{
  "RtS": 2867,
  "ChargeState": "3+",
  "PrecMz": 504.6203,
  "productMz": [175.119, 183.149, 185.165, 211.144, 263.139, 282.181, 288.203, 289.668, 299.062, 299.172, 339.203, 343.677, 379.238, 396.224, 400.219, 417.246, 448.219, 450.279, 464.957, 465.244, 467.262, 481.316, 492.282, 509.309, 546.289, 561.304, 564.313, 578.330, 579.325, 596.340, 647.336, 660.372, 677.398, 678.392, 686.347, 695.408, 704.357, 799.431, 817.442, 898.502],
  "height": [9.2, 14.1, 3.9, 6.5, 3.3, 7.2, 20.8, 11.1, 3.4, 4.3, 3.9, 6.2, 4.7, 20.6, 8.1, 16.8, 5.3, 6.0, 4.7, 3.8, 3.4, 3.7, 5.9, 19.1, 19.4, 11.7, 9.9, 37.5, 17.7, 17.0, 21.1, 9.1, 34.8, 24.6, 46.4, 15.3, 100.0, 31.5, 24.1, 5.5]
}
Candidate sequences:
1. PIANLSVLGTEELR, 99%
PTMs: none | Calculated mass: 1510.8355 Da | Intensity explained: 80% | Protein match: Cilia- and flagella-associated protein 36 (CFAP36, Q96G28) | Species: Homo sapiens | Measured neutral mass: 1510.839 Da | Residues whose order the peaks leave open: P1-I2
Fragment matches: 175.119 is y1, 183.149 is a2, 211.144 is b2, 282.181 is b3, 288.203 is y2, 299.172 is int IAN, 343.677 is y6-18^2+, 396.224 is b4, 400.219 is y3-17, 417.246 is y3, 481.316 is a5, 492.282 is b5-17, 509.309 is b5, 546.289 is y4, 578.330 is b6-18, 596.340 is b6, 647.336 is y5, 677.398 is b7-18, 686.347 is y6-18, 695.408 is b7, 704.357 is y6, 799.431 is y7-18, 817.442 is y7, 898.502 is y8-18

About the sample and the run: The sample was taken from Homo sapiens. Dissociation method: HCD.